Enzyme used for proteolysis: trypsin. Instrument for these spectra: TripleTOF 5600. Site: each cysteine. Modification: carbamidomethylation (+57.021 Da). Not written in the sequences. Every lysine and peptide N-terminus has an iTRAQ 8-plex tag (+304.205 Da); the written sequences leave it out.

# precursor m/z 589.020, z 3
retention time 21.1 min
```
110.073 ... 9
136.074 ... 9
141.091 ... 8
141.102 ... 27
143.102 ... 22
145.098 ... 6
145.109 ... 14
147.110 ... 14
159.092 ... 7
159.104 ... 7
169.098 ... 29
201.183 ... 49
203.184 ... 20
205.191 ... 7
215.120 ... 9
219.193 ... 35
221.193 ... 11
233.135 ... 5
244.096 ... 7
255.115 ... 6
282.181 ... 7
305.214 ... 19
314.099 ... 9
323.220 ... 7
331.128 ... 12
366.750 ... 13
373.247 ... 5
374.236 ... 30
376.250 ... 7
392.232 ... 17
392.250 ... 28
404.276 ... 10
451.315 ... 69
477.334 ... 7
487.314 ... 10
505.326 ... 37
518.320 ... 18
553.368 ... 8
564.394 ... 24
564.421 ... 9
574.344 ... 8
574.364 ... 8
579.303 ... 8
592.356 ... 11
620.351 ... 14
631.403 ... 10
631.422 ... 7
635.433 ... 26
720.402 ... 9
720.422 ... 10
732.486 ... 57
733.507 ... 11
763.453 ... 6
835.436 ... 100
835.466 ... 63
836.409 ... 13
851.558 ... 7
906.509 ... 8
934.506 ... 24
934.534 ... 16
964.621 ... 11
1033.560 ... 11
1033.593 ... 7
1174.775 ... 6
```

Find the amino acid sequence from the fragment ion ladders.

A precursor at m/z 589.020 with charge 3+ means a neutral mass of 1764.038 Da.

y ions, from the C-terminus, starting at water plus a proton (19.018):
y1 451.315: +432.297 = K(+304.21)
y2 564.394: +113.079 = L/I
y3 635.433: +71.039 = A
y4 732.486: +97.053 = P
Spacing between the final y ion and MH+: 1032.56 = a gap, left open

For the b series, read from the N-terminus and start from a proton (1.007):
b1 392.250: +391.243 = S with the terminal +304.21
b2 505.326: +113.076 = L/I
b3 592.356: +87.030 = S
b4 720.422: +128.066 = Q
b5 835.436: +115.014 = D
b6 934.506: +99.070 = V
b7 1033.593: +99.087 = V

Peptide match SLSQDVVPALK; calc. mass 1764.061 Da. Caveat: nothing in these steps tells L from I.

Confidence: 0.99
Matched peaks:
  835.436 b5
  451.315 y1
  732.486 y4
  505.326 b2
  392.250 b1
  635.433 y3
  934.506 b6
  564.394 y2
  366.750 y4^2
  592.356 b3
  487.314 b2-H2O
  720.422 b4
  574.344 b3-H2O
  906.509 a6
  477.334 a2
  282.181 internal PAL
  1033.593 b7